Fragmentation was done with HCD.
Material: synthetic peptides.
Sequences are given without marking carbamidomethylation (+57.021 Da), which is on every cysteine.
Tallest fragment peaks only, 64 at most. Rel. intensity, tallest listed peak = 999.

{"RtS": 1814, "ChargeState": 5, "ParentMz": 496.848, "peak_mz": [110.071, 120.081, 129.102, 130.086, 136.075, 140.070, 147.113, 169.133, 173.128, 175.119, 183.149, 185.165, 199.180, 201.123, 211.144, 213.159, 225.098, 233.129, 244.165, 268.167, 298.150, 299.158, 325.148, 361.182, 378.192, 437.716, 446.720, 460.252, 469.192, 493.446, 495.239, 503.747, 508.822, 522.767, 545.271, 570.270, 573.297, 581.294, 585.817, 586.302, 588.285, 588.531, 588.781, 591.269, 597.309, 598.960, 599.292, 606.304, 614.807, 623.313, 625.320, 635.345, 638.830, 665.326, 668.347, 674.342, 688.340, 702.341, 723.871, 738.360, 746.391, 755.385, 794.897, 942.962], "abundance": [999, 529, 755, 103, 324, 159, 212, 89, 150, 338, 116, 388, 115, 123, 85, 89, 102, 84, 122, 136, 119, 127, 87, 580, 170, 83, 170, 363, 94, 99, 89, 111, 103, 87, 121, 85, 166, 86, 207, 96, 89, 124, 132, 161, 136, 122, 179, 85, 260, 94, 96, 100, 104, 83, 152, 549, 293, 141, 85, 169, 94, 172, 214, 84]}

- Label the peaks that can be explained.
  y_1 175.119
y_3 361.182
y_4 460.252
y_5 597.309
y_5 2+ 299.158
y_6 668.347
y_7 755.385
y_7 2+ 378.192
y_8 2+ 446.720
y_8 3+ 298.150
y_9 2+ 503.747
b_5 573.297
b_6 702.341
b_8 2+ 522.767
b_10 2+ 614.807
b_11 2+ 688.340
b_13 2+ 794.897
y_7-NH3 738.360
y_8-H2O 2+ 437.716
a_6 674.342
precursor-NH3 5+ 493.446
int(HS) 225.098
int(PSFVN) 545.271
imm H 110.071
imm F 120.081

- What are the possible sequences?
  {"LTRSDEWRPSFVNHSAHVGER": "99%"}

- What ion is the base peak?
  What appears at m/z 110.071 is imm H, namely the immonium ion of histidine.